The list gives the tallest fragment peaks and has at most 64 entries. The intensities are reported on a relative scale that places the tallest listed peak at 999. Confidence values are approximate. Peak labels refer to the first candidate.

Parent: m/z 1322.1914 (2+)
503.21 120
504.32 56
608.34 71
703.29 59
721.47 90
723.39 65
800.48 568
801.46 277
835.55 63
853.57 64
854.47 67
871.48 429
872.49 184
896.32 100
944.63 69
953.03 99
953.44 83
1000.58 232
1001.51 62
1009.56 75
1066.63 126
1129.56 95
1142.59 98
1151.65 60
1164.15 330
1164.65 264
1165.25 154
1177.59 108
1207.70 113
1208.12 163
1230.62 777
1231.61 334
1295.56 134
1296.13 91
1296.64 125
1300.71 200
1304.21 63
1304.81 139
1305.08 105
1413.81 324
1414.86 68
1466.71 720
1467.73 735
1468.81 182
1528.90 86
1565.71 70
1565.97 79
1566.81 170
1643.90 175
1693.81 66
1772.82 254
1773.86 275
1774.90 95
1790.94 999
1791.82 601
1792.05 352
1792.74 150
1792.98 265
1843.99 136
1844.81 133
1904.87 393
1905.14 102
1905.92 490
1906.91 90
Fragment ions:
503.21  y4
703.29  y6
800.48  y7
871.48  y8
1000.58  y9
1129.56  y10
1230.62  y11
1466.71  y13
1565.97  y14
1693.81  y15
1790.94  y16
896.32  y16++
1904.87  y17
953.03  y17++
1009.56  y18++
1164.15  y21++
1208.12  y22++
1177.59  b11
1413.81  b13
1643.90  b15
1843.99  b17
854.47  y8-NH3
608.34  b6-H2O
721.47  b7-H2O
835.55  b8-H2O
1772.82  b16 or y16-H2O
801.46  y7 M+1
872.49  y8 M+1
1001.51  y9 M+1
1231.61  y11 M+1
1414.86  b13 M+1
1467.73  y13 M+1
1791.82  y16 M+1
1844.81  b17 M+1
Interpretation: TQSPVLLNPQVHVTEEAPAETVQR
ID confidence: 99%
Modifications: none
Precursor mass error: +0.7 ppm
Bonds covered: 15 of 23
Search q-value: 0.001
Source protein: Probable inorganic carbon transporter subunit DabA (dabA, A0A1E7YT73)
Measured neutral mass: 2642.368 Da
Stretches of unproven order: T1-Q2, P4-L6, H12-V13, A19-E20, T21-R24

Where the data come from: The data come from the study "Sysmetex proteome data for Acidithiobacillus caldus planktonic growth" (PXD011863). The sample derives from Acidithiobacillus caldus. Sample conditions: material: planktonic cells. Proteins were subjected to digestion with trypsin. Measured on LTQ Orbitrap Elite. Expect fragment mass errors of up to 0.5 m/z.